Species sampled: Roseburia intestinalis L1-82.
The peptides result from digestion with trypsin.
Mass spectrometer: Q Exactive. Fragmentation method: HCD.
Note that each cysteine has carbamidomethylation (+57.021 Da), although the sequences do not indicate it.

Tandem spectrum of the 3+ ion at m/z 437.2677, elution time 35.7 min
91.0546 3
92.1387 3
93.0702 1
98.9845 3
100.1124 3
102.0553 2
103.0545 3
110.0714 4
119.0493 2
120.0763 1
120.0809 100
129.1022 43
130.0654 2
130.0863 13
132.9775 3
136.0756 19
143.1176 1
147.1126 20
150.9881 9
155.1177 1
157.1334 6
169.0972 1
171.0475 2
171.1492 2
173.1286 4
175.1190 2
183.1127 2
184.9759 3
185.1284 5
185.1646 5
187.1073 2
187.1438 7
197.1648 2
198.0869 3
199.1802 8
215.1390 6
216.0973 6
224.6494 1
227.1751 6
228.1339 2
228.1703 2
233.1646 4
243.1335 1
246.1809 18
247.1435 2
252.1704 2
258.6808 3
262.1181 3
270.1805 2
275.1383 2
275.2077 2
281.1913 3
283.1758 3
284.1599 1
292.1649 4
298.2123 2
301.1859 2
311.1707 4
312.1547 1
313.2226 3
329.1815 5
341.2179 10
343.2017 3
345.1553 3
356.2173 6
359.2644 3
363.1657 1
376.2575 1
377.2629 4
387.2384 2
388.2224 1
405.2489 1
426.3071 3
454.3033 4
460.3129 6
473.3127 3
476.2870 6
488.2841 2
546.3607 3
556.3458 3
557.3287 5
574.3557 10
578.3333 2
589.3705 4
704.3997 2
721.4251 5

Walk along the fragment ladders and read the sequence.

The precursor sits at m/z 437.2677 with charge 3+, so the neutral mass is 1308.781 Da.

The y series is read from the C-terminus and starts from water plus a proton (19.018):
y1 147.1126: +128.0948 = K
y2 246.1809: +99.0683 = V
y3 359.2644: +113.0835 = L/I
y4 460.3129: +101.0485 = T
y5 574.3557: +114.0428 = N
y6 721.4251: +147.0694 = F
Gap from the last y ion to MH+: 588.36 = a stretch that the mass alone does not identify

b ladder (N-terminus first), start = proton (1.007):
b2 292.1649: +291.1576 = possibly K + Y (order not shown)
b3 405.2489: +113.0840 = L/I
b4 476.2870: +71.0381 = A
b5 589.3705: +113.0835 = L/I

Putting the steps together: [291.1576 Da]LALFNTLVK. This is not a full sequence. Read L as L or I.

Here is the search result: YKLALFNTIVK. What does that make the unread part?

291.1576 Da is YK, whose residues add up to 291.158.
Whole peptide: calculated 1308.781 Da, measured 1308.781.

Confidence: 0.99
Fragment annotation:
imm(F): 120.0809
y1-H2O+: 129.1022
y1-NH3+: 130.0863
imm(Y): 136.0756
y1+: 147.1126
LA-CO internal: 157.1334
LA internal: 185.1284
TI-CO internal: 187.1438
NT-H2O internal: 198.0869
TI internal: 215.1390
NT internal: 216.0973
y2-H2O+: 228.1703
y2+: 246.1809
FN internal: 262.1181
b2-NH3+: 275.1383
b2+: 292.1649
LAL internal: 298.2123
NTI-H2O internal: 311.1707
KLA internal: 313.2226
NTI internal: 329.1815
FNT-H2O internal: 345.1553
y3+: 359.2644
FNT internal: 363.1657
b3-H2O+: 387.2384
b3-NH3+: 388.2224
b3+: 405.2489
KLAL internal: 426.3071
y4+: 460.3129
b4+: 476.2870
y5-H2O+: 556.3458
y5-NH3+: 557.3287
y5+: 574.3557
b5+: 589.3705
y6-NH3+: 704.3997
y6+: 721.4251